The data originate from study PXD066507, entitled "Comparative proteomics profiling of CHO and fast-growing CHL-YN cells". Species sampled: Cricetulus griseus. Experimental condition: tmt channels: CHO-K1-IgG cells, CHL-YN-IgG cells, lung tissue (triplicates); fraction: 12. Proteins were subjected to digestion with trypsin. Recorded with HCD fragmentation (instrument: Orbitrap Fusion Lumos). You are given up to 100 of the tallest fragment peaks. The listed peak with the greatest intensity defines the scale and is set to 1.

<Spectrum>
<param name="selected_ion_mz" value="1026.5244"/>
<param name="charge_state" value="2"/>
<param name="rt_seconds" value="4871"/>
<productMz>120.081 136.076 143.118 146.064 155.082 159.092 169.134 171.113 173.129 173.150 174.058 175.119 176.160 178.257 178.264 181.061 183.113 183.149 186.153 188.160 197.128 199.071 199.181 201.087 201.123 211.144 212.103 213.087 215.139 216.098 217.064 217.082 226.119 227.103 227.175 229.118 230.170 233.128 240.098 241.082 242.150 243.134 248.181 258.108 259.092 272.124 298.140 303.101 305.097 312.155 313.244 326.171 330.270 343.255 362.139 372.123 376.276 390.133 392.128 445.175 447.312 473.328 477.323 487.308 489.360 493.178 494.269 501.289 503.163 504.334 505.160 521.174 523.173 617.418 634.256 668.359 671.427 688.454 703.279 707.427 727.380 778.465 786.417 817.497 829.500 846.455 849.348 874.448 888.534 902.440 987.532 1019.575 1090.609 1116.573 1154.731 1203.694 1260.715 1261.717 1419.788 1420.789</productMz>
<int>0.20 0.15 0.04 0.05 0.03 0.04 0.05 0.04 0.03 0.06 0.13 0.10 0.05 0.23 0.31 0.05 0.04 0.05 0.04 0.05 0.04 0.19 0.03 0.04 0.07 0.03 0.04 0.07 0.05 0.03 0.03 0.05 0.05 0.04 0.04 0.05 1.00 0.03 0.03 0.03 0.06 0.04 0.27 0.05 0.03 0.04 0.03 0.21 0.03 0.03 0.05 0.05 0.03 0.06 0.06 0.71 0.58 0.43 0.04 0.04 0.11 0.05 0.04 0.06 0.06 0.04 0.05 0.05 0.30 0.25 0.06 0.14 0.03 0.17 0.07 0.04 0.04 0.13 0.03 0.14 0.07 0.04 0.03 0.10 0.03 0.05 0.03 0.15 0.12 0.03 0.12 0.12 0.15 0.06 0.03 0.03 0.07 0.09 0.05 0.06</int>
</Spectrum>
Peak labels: 376.276: y1; 504.334: y2; 617.418: y3; 688.454: y4; 817.497: y5; 888.534: y6; 1019.575: y7; 1090.609: y8; 1203.694: y9; 1260.715: y10; 174.058: b1; 303.101: b2; 390.133: b3; 521.174: b4; 634.256: b5; 849.348: b8; 487.308: y2-17; 671.427: y4-17; 372.123: b3-18; 503.163: b4-18; 703.279: b6-18; 146.064: a1; 362.139: a3; 493.178: a4; 143.118: int(GI-28); 171.113: int(GI); 173.129: int(LS-28); 183.113: int(LS-18); 199.071: int(ES-18); 201.087: int(AE); 201.123: int(LS); 216.098: int(SAG); 217.082: int(ES); 242.150: int(LQ); 272.124: int(AEA); 230.170: whole tag; 1261.717: y10 M+1
Possible peptides: {"(ac)-MESMLSAGIAMAEALQK(tmt)": "99%"}
Modified residues: acetylation on the N-terminus and a TMT 6/10/11-plex tag on K17
Explained intensity: 59%
Protein match: Glucose-6-phosphatase (G6pc3, G3HLJ2)
Observed mass: 2051.034 Da
Order not fixed by the main ion series: S6-A7